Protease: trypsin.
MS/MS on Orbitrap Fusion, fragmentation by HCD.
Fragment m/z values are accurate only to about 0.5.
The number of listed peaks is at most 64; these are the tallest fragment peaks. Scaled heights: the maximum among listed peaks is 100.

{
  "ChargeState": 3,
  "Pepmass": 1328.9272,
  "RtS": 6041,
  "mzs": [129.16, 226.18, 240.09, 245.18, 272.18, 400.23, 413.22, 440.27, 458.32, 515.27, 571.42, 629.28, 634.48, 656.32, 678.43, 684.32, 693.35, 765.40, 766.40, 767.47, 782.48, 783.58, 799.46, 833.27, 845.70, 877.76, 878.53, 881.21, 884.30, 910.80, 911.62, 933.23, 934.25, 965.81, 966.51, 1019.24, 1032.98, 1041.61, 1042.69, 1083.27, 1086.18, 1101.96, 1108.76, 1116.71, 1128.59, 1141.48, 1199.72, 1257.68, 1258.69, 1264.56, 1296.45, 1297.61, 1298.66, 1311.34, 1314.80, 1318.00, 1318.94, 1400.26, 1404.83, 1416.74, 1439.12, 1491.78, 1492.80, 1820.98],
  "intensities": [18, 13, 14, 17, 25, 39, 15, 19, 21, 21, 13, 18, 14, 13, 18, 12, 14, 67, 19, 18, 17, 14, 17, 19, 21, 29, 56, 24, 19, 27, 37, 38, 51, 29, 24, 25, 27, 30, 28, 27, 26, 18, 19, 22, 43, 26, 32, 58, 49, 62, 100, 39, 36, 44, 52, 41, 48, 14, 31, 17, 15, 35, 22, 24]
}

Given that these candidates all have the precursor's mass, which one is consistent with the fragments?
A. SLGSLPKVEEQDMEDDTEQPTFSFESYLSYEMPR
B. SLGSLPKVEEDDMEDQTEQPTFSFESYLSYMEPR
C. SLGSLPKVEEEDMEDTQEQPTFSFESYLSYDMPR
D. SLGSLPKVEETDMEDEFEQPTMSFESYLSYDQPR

D - SLGSLPKVEETDMEDEFEQPTMSFESYLSYDQPR. b and y ions matched to peaks: 6 for A, 7 for B, 6 for C and 22 for D.

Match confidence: 0.99
Interpreted peaks: y6 at 765.40; y10 at 1257.68; y7 at 878.53; y10 isotope at 1258.69; y9 at 1128.59; y3 at 400.23; b9 at 911.62; y12 at 1491.78; y11 at 1404.83; y8 at 1041.61; b19^2+ at 1083.27; b18^2+ at 1019.24; y2 at 272.18; b16^2+ at 881.21; y15 or y30^2+ at 1820.98; y12 isotope at 1492.80; y4 at 515.27; b5 at 458.32; y6 isotope at 766.40; y5 at 678.43; y10^2+ or b12^2+ at 629.28; b8 at 782.48; b11^2+ at 571.42